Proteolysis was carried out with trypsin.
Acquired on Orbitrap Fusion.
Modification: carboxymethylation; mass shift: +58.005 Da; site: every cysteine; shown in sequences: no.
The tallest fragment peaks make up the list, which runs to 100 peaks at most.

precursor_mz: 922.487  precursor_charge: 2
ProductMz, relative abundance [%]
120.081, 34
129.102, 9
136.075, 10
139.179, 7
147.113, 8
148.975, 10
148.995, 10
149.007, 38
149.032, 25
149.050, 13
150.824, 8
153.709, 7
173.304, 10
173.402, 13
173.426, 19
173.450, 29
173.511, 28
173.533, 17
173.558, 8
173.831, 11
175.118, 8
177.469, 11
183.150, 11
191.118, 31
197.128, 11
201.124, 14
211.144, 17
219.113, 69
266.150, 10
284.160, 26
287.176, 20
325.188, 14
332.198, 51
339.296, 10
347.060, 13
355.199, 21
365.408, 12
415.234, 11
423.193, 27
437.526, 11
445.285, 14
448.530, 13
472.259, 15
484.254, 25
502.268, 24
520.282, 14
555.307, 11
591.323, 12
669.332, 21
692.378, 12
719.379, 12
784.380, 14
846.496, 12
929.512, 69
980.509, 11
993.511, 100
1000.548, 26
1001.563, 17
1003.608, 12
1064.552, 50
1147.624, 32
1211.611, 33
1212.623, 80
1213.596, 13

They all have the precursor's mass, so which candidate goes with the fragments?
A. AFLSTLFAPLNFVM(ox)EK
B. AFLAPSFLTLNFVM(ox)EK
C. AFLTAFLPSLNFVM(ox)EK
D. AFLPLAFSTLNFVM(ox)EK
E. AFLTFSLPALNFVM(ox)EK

Candidate A: AFLSTLFAPLNFVM(ox)EK. Matched b and y ion counts: 9 for A, 5 for B, 5 for C, 5 for D and 7 for E.

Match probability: 0.99
Explained peaks: {"120.08": "imm(F)", "129.10": "y1-H2O", "147.11": "y1", "191.12": "a2", "219.11": "b2", "325.19": "int PLN", "332.20": "b3", "423.19": "y3", "472.26": "int PLNF", "502.27": "b5-H2O", "520.28": "b5", "669.33": "y5", "719.38": "y6-CH4SO", "929.51": "y8-CH4SO", "993.51": "y8", "1000.55": "y9-CH4SO", "1064.55": "y9", "1147.62": "y10-CH4SO", "1211.61": "y10"}